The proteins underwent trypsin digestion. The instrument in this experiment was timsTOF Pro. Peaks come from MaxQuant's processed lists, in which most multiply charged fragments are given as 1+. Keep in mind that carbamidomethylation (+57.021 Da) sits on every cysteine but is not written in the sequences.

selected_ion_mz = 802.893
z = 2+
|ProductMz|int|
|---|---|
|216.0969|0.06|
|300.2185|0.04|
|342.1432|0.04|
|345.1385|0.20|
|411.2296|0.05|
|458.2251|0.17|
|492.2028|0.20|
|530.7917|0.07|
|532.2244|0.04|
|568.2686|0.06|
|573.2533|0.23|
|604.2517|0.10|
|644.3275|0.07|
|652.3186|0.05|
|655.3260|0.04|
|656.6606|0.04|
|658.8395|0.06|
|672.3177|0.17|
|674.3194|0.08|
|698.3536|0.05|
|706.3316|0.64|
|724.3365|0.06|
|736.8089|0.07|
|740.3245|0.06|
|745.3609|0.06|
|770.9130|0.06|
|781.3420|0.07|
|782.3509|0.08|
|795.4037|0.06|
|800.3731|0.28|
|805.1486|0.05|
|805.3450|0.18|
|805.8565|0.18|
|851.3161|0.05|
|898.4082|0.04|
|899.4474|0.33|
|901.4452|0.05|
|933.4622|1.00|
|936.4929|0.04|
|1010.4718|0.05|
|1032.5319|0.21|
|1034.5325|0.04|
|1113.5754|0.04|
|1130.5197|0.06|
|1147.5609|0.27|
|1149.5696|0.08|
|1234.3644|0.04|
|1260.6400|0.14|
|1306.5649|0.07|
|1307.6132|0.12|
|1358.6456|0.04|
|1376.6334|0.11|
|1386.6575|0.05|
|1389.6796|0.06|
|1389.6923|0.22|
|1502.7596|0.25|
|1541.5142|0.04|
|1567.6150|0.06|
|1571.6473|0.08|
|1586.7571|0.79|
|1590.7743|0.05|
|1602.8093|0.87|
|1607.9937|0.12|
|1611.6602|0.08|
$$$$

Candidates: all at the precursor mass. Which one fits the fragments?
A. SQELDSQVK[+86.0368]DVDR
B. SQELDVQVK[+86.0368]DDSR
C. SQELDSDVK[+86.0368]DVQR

(B)
b and y ions matched: 8 for A, 15 for B and 8 for C.

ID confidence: 0.90
Assignments: 492.2028: y4 | 706.3316: y5 +K[+86.0368] | 933.4622: y7 +QV | 1032.5319: y8 +V | 1147.5609: y9 +D | 1260.6400: y10 +L | 1389.6796: y11 +E | 216.0969: b2 +SQ | 345.1385: b3 +E | 458.2251: b4 +L | 573.2533: b5 +D | 672.3177: b6 +V | 800.3731: b7 +Q | 899.4474: b8 +V | 1113.5754: b9 +K[+86.0368] | 1130.5197: y9-NH3 | 644.3275: a6 | 532.2244: int. K[+86.0368]DDS